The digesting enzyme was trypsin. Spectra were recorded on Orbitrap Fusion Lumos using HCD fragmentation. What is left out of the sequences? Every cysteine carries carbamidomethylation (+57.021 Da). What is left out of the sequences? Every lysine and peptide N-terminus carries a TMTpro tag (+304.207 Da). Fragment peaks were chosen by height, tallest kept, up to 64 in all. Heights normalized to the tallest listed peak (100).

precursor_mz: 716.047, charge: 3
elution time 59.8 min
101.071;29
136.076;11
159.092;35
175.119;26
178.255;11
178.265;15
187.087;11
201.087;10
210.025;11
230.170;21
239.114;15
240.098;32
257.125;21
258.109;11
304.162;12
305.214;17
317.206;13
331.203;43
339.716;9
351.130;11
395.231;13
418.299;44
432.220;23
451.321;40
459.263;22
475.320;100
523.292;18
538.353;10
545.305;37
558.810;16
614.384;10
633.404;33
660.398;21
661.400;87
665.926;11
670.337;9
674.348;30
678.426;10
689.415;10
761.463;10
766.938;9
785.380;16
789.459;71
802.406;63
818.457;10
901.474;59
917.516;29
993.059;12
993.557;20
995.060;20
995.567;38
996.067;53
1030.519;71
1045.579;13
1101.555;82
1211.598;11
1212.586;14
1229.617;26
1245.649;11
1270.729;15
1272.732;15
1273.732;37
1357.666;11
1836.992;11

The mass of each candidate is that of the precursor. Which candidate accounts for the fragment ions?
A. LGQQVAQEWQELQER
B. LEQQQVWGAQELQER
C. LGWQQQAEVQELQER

Answer: C, LGWQQQAEVQELQER. Count of matched b and y ions: 8 for A, 7 for B and 18 for C.

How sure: 99%
Peak labels: 175.12 = y1 +R | 304.16 = y2 +E | 432.22 = y3 +Q | 545.31 = y4 +L | 674.35 = y5 +E | 802.41 = y6 +Q | 901.47 = y7 +V | 1030.52 = y8 +E | 1101.56 = y9 +A | 1229.62 = y10 +Q | 1357.67 = y11 +Q | 418.30 = b1 +L | 475.32 = b2 +G | 661.40 = b3 +W | 789.46 = b4 +Q | 917.52 = b5 +Q | 1045.58 = b6 +Q | 1245.65 = b8 +AE | 785.38 = y6-NH3 | 1211.60 = y10-H2O | 1212.59 = y10-NH3 | 670.34 = y11-H2O++ | 633.40 = a3 | 761.46 = a4 | 201.09 = int. AE | 240.10 = int. QE-H2O | 257.13 = int. QQ | 258.11 = int. QE | 101.07 = immonium Q | 159.09 = immonium W | 305.21 = tag ion